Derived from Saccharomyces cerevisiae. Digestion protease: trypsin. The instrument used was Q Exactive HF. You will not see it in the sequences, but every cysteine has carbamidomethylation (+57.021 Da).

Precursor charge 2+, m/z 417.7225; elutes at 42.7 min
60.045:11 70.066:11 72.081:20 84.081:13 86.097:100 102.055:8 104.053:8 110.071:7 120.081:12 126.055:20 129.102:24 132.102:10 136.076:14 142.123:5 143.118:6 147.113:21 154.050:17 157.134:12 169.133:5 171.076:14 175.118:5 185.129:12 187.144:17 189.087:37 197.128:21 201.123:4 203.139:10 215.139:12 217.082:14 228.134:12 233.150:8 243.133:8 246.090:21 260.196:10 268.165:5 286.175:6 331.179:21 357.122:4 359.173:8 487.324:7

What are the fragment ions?
60.045 (a1); 84.081 (imm. K-NH3); 86.097 (imm. L/I); 102.055 (imm. E); 104.053 (imm. M); 129.102 (y1-H2O); 147.113 (y1); 189.087 (a2); 217.082 (b2); 228.134 (int GGL); 246.090 (int MGG); 260.196 (y2); 359.173 (int MGGL); 487.324 (y5)

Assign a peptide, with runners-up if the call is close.
  SEMGGLIK 0.90